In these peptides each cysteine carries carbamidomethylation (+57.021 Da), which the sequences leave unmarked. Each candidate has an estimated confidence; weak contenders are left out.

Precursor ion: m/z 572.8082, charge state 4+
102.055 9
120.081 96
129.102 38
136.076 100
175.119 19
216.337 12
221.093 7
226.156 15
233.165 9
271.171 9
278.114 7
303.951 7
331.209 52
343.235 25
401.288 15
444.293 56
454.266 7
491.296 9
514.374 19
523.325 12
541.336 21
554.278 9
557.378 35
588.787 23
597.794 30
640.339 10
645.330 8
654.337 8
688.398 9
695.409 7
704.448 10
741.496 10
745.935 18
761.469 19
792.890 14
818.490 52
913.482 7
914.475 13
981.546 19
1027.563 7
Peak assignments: 175.119 [y(1) +R]; 331.209 [y(3) +GV]; 444.293 [y(4) +L]; 557.378 [y(5) +L]; 704.448 [y(6) +F]; 761.469 [y(7) +G]; 818.490 [y(8) +G]; 981.546 [y(9) +Y]; 491.296 [b(4)]; 554.278 [b(10)^2]; 597.794 [b(11)^2 +S]; 654.337 [b(12)^2 +I]; 792.890 [b(15)^2 +YGG]; 588.787 [b(11)-H2O^2]; 645.330 [b(12)-H2O^2]; 221.093 [YG internal]; 226.156 [KP internal]; 278.114 [YGG internal]; 102.055 [imm(E)]; 120.081 [imm(F)]; 136.076 [imm(Y)]
Top hit: KSFKPDFGAESIYGGFLLGVR (very strong)
Bonds covered: 11 of 20 | Source protein: Coatomer subunit beta' (Copb2, O55029) | Taxon: Mus musculus | Neutral mass: 2287.204 Da | Order taken from the database: K1-K4, P5-E10, G19-V20

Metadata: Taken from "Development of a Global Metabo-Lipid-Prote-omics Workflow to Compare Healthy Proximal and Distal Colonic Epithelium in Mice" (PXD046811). Derived from Mus musculus. Conditions of this sample: genotype: wild type; health: healthy. The sample was digested using trypsin. Instrument and fragmentation method: Q Exactive HF-X, HCD.